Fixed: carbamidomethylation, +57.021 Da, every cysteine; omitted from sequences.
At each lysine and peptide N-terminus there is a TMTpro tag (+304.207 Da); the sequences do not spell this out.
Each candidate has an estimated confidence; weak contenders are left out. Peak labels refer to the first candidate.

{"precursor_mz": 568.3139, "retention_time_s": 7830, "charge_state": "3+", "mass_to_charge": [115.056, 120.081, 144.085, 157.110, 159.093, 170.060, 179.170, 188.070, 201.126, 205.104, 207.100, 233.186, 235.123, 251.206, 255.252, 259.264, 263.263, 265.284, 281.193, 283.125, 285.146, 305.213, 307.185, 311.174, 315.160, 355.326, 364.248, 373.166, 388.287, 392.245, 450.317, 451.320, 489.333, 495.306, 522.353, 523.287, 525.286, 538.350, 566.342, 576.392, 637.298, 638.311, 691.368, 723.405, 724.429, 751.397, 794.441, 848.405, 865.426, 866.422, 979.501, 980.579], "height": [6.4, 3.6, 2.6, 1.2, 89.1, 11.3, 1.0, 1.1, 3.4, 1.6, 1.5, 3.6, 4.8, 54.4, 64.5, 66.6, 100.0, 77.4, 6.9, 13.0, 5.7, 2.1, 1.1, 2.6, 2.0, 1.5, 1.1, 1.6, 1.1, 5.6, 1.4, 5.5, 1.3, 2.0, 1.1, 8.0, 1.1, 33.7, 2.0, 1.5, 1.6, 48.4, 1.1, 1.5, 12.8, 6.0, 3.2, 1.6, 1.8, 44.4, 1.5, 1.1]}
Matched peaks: y1 +K at 451.320; y2 +S at 538.350; y3 +W at 724.429; b1 +S at 392.245; b2 +M at 523.287; b3 +D at 638.311; b4 +I at 751.397; b5 +D at 866.422; b6 +L at 979.501; b5-H2O at 848.405; a1 at 364.248; a4 at 723.405; immonium W at 159.093; cleaved tag at 305.213
Peptide: SMDIDLWSK (secure)
Modified residues: only the fixed ones | Molecular formula: C64[13C]14H125N13[15N]4O22S | Share of listed intensity explained: 36% | Backbone bonds with an ion: 8 of 8 | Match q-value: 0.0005 | From protein: Leucine-rich PPR motif-containing protein, mitochondrial (Lrpprc, G3GV47) | Location: 550-558 | Measured neutral mass: 1701.920 Da | Residues whose order the peaks leave open: none

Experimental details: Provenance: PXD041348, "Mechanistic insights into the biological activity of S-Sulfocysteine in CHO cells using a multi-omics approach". The specimen is from Cricetulus griseus. Sample conditions: run type: fraction series; strain: CHO-K1 GS; material: cells; extract: tryptic peptides, high pH reversed-phase fraction; fraction: fraction 3. Peptides were generated by digestion with trypsin. MS used: timsTOF Pro.